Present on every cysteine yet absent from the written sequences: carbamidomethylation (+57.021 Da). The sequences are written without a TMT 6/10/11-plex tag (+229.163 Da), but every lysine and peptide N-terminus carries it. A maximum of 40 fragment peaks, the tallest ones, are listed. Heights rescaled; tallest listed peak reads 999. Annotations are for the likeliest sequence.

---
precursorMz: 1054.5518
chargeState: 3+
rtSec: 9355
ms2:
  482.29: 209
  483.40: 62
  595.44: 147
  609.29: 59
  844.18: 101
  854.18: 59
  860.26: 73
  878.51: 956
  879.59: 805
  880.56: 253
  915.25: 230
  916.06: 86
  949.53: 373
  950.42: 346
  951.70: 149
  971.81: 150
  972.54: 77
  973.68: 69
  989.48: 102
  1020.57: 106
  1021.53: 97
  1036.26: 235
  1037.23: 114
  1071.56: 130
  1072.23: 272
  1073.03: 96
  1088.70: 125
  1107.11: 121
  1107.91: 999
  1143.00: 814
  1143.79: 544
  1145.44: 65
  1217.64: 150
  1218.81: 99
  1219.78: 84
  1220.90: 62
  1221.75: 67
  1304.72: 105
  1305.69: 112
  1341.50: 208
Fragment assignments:
482.29	y4
483.40	y4 M+1
595.44	y5
609.29	b10^2+
844.18	b15^2+
878.51	y8
915.25	b17^2+
949.53	y9
971.81	b18^2+
989.48	b8
1020.57	y10
1036.26	b19^2+
1071.56	b20^2+
1088.70	b9
1107.11	b21^2+
1143.00	b22^2+
1217.64	b10
1218.81	b10 M+1
1304.72	b11
Proposed peptide: AACGTVAEVESPDVAAALEAAAPDALPLPR
Est. probability: 90%
Modified residues: only the fixed ones | Cleavages seen: 13 of 29 | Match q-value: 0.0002 | Species: Paratrimastix pyriformis | Measured neutral mass: 3160.634 Da | Order taken from the database: A1-E8, P12-A15, P23-A25, P27-R30

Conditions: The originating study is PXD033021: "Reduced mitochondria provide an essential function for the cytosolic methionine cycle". Origin (species): Paratrimastix pyriformis. Recorded for this sample: material: cells; tmt channels: differential centrifugation subcellular fractions (LOPIT). Digestion of the proteins employed trypsin. Peptides were fragmented with CID and the spectra were recorded on Orbitrap Fusion. Fragment masses are of low resolution, good to about 0.5 m/z.